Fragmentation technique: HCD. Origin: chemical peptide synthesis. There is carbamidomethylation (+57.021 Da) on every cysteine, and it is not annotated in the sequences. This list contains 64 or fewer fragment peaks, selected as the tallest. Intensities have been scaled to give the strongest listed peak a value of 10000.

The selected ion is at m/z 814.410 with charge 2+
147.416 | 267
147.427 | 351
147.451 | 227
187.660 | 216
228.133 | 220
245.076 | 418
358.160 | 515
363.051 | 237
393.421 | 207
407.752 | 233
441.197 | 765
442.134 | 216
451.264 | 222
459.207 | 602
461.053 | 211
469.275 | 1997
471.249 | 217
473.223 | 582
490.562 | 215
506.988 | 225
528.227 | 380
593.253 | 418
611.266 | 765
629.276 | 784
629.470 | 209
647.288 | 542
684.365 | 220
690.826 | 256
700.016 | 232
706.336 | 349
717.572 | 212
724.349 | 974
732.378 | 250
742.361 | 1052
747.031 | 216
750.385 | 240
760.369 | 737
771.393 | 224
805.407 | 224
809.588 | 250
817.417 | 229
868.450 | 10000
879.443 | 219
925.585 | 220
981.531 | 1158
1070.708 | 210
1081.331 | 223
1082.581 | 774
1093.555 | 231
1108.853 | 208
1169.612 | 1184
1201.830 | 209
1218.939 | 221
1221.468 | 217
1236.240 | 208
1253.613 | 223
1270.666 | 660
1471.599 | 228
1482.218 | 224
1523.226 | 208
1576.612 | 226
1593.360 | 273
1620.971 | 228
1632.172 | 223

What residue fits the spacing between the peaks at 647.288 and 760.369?
A gap of 113.081 fits leucine or isoleucine (L/I), residue mass 113.084.

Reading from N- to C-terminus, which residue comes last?
Lysine, symbol K.

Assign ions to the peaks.
469.28 → y4+
684.37 → y6+
771.39 → y7+
868.45 → y8+
981.53 → y9+
1082.58 → y10+
1169.61 → y11+
1270.67 → y12+
245.08 → b2+
358.16 → b3+
459.21 → b4+
647.29 → b6+
760.37 → b7+
451.26 → y4-H2O+
441.20 → b4-H2O+
528.23 → b5-H2O+
629.28 → b6-H2O+
742.36 → b7-H2O+
732.38 → a7+
805.41 → prec-H2O++

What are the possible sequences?
EDLTSTLPSSQPPQK (prob. 99%)

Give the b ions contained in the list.
b2, b3, b4, b6 and b7.

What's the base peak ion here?
m/z 868.450 is identified as y8+, representing the last 8 residues (PSSQPPQK), charge 1+.

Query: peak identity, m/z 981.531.
m/z 981.531 is identified as y9+, representing the last 9 residues (LPSSQPPQK), charge 1+.

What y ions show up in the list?
y4, y6, y7, y8, y9, y10, y11 and y12.